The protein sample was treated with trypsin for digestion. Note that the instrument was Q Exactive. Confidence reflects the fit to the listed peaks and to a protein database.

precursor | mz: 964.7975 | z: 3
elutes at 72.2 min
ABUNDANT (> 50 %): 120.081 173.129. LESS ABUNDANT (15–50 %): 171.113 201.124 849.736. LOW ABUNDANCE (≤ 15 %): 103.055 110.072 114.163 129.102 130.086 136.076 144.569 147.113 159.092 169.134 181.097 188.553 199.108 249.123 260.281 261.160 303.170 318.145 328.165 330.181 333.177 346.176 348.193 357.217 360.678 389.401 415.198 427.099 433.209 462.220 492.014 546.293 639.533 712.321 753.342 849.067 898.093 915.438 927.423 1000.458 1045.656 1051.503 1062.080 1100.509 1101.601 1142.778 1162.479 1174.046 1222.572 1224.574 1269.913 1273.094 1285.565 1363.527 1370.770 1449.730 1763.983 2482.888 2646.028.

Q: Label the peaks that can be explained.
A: {"147.11": "y1+", "333.18": "y3+", "462.22": "y4+", "753.34": "y6+", "1051.50": "y9+", "1285.57": "y11+", "1000.46": "y17++", "1100.51": "y19++", "1174.05": "y20++", "1224.57": "y21++", "1273.09": "y22++", "849.07": "y22+++", "898.09": "y23+++", "201.12": "b2+", "348.19": "b3+", "546.29": "b5+", "129.10": "y1-H2O+", "130.09": "y1-NH3+", "330.18": "b3-H2O+", "173.13": "a2+", "171.11": "internal PT-CO", "181.10": "internal PT-H2O", "199.11": "internal PT", "249.12": "internal TF", "261.16": "internal LF", "328.17": "internal FPT-H2O", "346.18": "internal FPT", "433.21": "internal PTFS", "110.07": "H immonium", "120.08": "F immonium", "136.08": "Y immonium"}

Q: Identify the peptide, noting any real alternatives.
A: SLFPTFSLFTTDLHSM[Oxidation]GQLYQEGEK
ID confidence: 0.99